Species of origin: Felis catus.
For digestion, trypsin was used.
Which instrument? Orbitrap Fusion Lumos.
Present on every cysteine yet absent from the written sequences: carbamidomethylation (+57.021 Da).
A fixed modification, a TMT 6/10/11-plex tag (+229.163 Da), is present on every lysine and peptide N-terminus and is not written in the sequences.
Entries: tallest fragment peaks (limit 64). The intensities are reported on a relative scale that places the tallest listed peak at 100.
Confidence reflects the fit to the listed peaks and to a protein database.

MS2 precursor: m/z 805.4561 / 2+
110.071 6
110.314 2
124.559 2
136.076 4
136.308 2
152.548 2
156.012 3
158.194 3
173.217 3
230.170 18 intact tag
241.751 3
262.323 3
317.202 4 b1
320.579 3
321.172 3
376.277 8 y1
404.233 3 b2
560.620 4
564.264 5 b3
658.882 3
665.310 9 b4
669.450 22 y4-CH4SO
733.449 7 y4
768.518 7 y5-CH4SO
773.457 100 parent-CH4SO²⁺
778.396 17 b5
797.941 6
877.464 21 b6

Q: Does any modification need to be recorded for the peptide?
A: Yes: oxidation on M9.

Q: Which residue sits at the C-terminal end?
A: K, that is, lysine.

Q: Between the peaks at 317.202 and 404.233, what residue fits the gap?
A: The spacing of 87.031 matches serine (S), whose residue mass is 87.032.

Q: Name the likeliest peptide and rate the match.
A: SSCTIVPLM[Oxidation]K
Probability: 0.99

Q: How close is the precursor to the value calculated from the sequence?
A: From the calculated m/z, 805.4565, an error of -0.5 ppm follows.

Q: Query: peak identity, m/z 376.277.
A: The ion observed at m/z 376.277 is y1. It represents the last residue (K), charge 1+.